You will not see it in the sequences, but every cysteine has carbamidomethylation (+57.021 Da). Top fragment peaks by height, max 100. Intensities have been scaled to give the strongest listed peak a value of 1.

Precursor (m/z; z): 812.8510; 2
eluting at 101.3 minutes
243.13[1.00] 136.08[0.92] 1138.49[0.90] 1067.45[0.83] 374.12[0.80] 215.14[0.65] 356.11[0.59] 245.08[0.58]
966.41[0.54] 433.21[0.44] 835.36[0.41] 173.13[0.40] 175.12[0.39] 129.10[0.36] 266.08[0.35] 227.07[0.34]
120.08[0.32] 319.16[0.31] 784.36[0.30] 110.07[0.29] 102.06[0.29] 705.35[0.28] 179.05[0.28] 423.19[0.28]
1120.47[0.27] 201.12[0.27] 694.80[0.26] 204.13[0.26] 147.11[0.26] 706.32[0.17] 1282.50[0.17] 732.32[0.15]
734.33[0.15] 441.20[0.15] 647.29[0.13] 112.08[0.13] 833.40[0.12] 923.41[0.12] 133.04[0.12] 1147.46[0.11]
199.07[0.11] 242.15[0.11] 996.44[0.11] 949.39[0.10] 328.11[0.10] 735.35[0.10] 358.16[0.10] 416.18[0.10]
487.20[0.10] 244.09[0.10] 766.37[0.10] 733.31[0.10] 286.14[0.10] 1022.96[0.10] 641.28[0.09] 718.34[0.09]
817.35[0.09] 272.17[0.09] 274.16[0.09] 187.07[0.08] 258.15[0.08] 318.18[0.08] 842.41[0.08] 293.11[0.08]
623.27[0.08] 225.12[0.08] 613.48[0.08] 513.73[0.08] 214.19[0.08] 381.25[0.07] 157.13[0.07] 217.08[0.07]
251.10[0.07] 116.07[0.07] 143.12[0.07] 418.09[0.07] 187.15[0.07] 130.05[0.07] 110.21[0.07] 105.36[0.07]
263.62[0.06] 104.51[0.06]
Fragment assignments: 147.11 (y1) | 204.13 (y2) | 319.16 (y3) | 433.21 (y4) | 706.32 (y6) | 835.36 (y7) | 966.41 (y8) | 1067.45 (y9) | 1138.49 (y10) | 245.08 (b2) | 374.12 (b3) | 487.20 (b4) | 129.10 (y1-H2O) | 416.18 (y4-NH3) | 817.35 (y7-H2O) | 1120.47 (y10-H2O) | 227.07 (b2-H2O) | 356.11 (b3-H2O) | 641.28 (b6-H2O) | 102.06 (a1) | 217.08 (a2) | 215.14 (internal EI-CO) | 225.12 (internal EI-H2O) | 243.13 (internal EI) | 358.16 (internal DEI) | 133.04 (Imm-C(cam))
Likeliest peptide: EDEIATMECINN[+0.9840]GK (95%)
Chemical formula: C64H105N17O28S2 | Calculated monoisotopic mass: 1623.6756 Da | Mass error: +7.3 ppm | Protein's organism: Homo sapiens | Measured neutral mass: 1623.687 Da | Residues the ladder does not order: E1-D2, C9-I10

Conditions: The sample is from Homo sapiens. Recorded for this sample: material: colorectal tissue, microdissected cells (FFPE); clinical group: adenoma. Digestion enzyme: trypsin. MS2 fragmentation method: HCD.